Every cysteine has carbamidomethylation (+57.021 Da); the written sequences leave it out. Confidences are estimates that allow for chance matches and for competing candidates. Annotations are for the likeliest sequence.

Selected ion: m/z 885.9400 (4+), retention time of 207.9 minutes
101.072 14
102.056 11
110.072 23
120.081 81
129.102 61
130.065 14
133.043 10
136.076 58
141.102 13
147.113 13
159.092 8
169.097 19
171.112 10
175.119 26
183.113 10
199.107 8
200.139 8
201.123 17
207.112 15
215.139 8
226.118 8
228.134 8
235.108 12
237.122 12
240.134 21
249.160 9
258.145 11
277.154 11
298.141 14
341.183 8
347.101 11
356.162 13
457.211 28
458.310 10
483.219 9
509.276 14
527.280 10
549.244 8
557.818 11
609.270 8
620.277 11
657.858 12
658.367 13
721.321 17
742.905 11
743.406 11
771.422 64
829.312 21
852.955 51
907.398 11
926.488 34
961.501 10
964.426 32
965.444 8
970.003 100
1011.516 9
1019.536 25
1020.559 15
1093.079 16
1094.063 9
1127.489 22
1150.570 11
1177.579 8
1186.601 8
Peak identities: 101.072 Q immonium | 102.056 a1 | 120.081 F immonium | 133.043 C(cam) immonium | 136.076 Y immonium | 141.102 internal PA-28 | 169.097 internal PA | 171.112 internal GL | 175.119 y1 | 199.107 internal TP | 207.112 internal SF-28 | 228.134 internal GGL | 235.108 internal SF | 240.134 b2-18 | 258.145 b2 | 298.141 internal PAE | 341.183 b3-18 | 347.101 internal CAD | 458.310 y4 | 483.219 internal PAEGQ | 509.276 b5-18 | 527.280 b5 | 557.818 y10^2 | 657.858 y12^2 | 742.905 y14^2 | 743.406 y14^2 isotope | 771.422 y15^2 | 852.955 y16^2 | 926.488 y17^2 | 970.003 y18^2 | 1019.536 y19^2 | 1093.079 y20^2 | 1177.579 y22-17^2
Possible sequences:
1. EKTPAPAEGQCADFVSFYGGLAETAQRAELLGR via the M+1 peak (confidence 90%)
Chemical formula: C154H239N43O51S
Explained intensity: 62%
Bond coverage: 13 of 32
Measured neutral mass: 3539.731 Da (M+1 peak)

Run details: Species: Homo sapiens. Conditions of this sample: material: peripheral blood mononuclear cells; treatment: inflammatory stimulation plus dexamethasone; extract: cytoplasmic proteins. The protein sample was treated with trypsin for digestion. Fragmentation was done with HCD.